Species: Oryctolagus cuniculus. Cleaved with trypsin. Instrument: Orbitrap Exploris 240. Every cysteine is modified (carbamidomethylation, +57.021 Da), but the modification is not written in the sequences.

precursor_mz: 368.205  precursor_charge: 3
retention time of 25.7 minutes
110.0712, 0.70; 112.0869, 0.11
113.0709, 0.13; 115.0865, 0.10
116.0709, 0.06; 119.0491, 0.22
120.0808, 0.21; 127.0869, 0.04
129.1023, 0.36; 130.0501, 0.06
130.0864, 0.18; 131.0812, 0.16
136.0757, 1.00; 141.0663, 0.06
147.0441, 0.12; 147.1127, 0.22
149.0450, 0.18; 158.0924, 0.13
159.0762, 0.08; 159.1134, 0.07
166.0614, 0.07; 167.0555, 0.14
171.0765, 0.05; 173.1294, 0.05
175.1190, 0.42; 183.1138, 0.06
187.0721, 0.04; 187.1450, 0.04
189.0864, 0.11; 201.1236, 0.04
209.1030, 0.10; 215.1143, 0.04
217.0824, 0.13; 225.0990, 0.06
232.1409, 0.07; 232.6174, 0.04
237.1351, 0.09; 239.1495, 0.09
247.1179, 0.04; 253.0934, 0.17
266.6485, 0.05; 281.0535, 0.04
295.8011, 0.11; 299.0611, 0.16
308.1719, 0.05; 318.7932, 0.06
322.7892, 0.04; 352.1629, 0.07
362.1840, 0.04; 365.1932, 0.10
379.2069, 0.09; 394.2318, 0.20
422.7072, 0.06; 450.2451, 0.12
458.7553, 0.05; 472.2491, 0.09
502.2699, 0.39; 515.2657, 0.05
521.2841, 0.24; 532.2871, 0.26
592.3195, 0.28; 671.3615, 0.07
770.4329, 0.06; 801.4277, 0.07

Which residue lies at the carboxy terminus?
Arginine [R].

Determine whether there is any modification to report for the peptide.
None to report.

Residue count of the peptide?
The peptide is 9 residues long.

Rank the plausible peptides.
VSEVRPPYR (prob. 99%)

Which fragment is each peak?
- 136.0757: Imm-Y
- 175.1190: y(1)+
- 502.2699: y(8)++
- 532.2871: y(4)+
- 394.2318: y(6)++
- 158.0924: y(1)-NH3+
- 450.2451: y(7)-NH3++
- 112.0869: Imm-R-NH3
- 472.2491: internal-SEVR
- 671.3615: y(5)-NH3+
- 159.1134: a(2)+
- 770.4329: y(6)-NH3+
- 266.6485: y(4)++
- 515.2657: y(4)-NH3+
- 458.7553: y(7)++